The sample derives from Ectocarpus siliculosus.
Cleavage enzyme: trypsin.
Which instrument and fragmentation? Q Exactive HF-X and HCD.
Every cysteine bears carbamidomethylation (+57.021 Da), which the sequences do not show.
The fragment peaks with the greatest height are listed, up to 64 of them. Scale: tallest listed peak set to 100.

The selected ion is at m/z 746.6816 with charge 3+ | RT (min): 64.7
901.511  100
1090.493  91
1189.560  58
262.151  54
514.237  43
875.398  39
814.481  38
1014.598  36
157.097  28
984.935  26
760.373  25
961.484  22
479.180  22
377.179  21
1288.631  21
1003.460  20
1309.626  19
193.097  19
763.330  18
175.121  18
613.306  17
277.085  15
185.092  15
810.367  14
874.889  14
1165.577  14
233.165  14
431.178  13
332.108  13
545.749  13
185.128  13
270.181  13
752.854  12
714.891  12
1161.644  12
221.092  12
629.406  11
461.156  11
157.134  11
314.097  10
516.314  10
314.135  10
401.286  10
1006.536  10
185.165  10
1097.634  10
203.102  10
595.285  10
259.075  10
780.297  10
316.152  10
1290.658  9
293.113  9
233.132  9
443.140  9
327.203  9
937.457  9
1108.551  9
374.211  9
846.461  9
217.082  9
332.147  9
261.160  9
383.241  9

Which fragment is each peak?
175.121 y1
262.151 y2
377.179 y3
514.237 y4
613.306 y5
760.373 y6
875.398 y7
1003.460 y8
1090.493 y9
545.749 y9++
1189.560 y10
595.285 y10++
1288.631 y11
752.854 y13++
810.367 y14++
874.889 y15++
984.935 y17++
157.097 b2
270.181 b3
327.203 b4
193.097 int(GY-CO)
217.082 int(SE)
221.092 int(GY)
293.113 int(YE)
314.097 int(EDS-H2O)
316.152 int(SEV)
332.108 int(EDS)
431.178 int(DSEV)

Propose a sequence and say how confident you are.
* GVLGYEDSEVVSQDFVHDSR: very strong
Probable co-eluting peptide: TTEM[Oxidation]ISGQLDLLR [z=2] - b2 203.102, b3 332.147, y3 401.286, b4 479.180, y4 516.314, y7 814.481, y8 901.511, y9 1014.598